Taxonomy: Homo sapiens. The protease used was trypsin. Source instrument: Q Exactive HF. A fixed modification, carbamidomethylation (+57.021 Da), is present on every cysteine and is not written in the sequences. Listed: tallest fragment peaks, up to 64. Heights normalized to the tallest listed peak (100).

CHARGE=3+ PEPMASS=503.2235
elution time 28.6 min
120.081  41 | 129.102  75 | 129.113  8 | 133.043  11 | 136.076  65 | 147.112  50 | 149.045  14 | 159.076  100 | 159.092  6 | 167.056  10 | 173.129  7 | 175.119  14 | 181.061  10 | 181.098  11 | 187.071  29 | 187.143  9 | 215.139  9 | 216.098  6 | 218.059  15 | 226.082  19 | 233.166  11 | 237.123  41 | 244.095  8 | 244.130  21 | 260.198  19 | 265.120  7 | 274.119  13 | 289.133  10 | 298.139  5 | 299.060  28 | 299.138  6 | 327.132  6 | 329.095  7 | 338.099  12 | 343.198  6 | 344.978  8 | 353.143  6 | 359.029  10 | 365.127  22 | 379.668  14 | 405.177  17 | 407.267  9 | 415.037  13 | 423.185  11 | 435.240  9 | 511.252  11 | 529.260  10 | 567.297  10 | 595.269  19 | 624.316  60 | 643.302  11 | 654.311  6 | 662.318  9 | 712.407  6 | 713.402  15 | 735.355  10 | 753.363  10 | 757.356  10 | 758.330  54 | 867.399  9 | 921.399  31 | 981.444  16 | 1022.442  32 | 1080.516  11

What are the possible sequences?
ENELTYYCCKK [99%]

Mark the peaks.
{"129.102": "y1-H2O", "133.043": "immonium C(cam)", "136.076": "immonium Y", "147.112": "y1", "216.098": "a2", "226.082": "b2-H2O", "244.095": "b2", "298.139": "y4^2", "379.668": "y5^2", "435.240": "y3", "595.269": "y4", "758.330": "y5", "921.399": "y6", "1022.442": "y7"}
Probably mixed in: DADKVNNEGCFIK, charge 3, m/z 503.91; its peaks: b2 187.071, y2 260.198, y3 407.267, b5 529.260, y4 567.297, y5 624.316, b6 643.302, y6 753.363, y7 867.399, y8 981.444, y9 1080.516